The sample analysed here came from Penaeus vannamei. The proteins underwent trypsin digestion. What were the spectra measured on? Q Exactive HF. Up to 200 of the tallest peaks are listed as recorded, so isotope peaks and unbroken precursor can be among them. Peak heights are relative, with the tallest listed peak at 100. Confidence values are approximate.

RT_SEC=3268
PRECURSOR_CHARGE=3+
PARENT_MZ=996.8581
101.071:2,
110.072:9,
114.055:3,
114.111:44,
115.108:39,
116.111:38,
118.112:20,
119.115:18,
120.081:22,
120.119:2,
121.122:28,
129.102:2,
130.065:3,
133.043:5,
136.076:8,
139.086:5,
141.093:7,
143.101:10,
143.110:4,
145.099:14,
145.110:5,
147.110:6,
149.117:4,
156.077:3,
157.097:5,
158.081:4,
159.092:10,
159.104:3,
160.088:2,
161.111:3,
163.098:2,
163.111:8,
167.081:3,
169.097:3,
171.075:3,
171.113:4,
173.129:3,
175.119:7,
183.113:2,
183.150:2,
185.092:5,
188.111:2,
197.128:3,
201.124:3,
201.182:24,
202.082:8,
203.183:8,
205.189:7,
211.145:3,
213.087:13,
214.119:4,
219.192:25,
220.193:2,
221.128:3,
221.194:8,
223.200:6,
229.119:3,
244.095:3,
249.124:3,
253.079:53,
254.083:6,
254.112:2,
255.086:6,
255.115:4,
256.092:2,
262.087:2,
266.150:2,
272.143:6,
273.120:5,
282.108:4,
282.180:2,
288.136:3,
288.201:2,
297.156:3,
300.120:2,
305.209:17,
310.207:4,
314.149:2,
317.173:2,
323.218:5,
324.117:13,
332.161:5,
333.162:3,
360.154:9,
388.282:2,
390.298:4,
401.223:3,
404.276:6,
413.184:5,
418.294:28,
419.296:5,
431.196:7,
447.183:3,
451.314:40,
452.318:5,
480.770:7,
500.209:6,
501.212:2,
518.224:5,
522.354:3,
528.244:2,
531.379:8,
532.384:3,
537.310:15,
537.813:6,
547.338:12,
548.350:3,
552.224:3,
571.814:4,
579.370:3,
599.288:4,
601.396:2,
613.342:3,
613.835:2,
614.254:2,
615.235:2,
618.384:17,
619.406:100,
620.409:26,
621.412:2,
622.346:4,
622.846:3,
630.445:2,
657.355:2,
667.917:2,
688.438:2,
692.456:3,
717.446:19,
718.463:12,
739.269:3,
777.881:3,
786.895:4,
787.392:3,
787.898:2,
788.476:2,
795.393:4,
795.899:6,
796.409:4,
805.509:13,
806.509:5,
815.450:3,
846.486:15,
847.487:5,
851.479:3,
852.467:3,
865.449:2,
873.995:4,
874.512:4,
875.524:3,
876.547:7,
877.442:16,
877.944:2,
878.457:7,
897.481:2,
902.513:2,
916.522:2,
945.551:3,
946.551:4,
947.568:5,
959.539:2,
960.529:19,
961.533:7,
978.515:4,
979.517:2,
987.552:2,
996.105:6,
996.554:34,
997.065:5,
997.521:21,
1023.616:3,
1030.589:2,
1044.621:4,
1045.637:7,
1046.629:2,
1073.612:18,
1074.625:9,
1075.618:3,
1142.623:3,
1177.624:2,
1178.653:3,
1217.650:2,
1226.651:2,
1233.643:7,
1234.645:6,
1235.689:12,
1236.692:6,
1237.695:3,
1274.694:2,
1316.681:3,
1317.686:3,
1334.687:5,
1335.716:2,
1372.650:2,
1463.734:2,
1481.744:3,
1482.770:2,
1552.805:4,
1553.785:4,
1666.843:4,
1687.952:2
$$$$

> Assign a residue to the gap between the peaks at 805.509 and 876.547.
Subtraction gives 71.038, which matches the residue mass of alanine (A) (71.037).

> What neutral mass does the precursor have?
The value is 2987.552 Da, the product of (m/z − 1.00728) and 3.

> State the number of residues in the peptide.
22 residues long.

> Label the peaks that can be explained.
reporter ion 114.111, reporter ion 115.108, reporter ion 116.111, reporter ion 118.112, reporter ion 119.115, reporter ion 120.119, reporter ion 121.122, Imm-C(cam) 133.043, SP-CO internal 157.097, SP-H2O internal 167.081, PA internal 169.097, AV internal 171.113, SP internal 185.092, VP internal 197.128, VE-CO internal 201.124, NS internal 202.082, PD internal 213.087, TF-CO internal 221.128, VE internal 229.119, TF internal 249.124, C[+57.0215]T internal 262.087, ANS internal 273.120, SPD-H2O internal 282.108, SPD internal 300.120, y3++ 310.207, PDF internal 360.154, a1 390.298, b1 418.294, b1 isotope 419.296, y1 451.314, y1 isotope 452.318, PDFAS internal 518.224, y2 522.354, b2 547.338, y3-H2O 601.396, b3 618.384, y3 619.406, y3 isotope 620.409, y3 2nd isotope 621.412, b4 717.446, y4 718.463, y5-NH3 788.476, y5 805.509, y5 isotope 806.509, b5 846.486, b5 isotope 847.487, y6 876.547, y14++ 878.457, b6 960.529, b6 isotope 961.533, y7 1023.616, b7 1073.612, b7 isotope 1074.625, b8 1233.643, b8 isotope 1234.645, y9 1235.689, y9 isotope 1236.692, y9 2nd isotope 1237.695, b9-H2O 1316.681, b9-H2O isotope 1317.686, b9 1334.687, b10-H2O 1463.734, b10 1481.744, b11 1552.805, b12 1666.843

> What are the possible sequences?
[+304.2054]-LEAVENLC[+57.0215]TFANSPDFASVPAK[+304.2054]
Estimated probability: 99%

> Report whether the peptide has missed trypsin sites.
None present.

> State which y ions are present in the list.
y1, y2, y3, y4, y5, y6, y7, y9 and y14.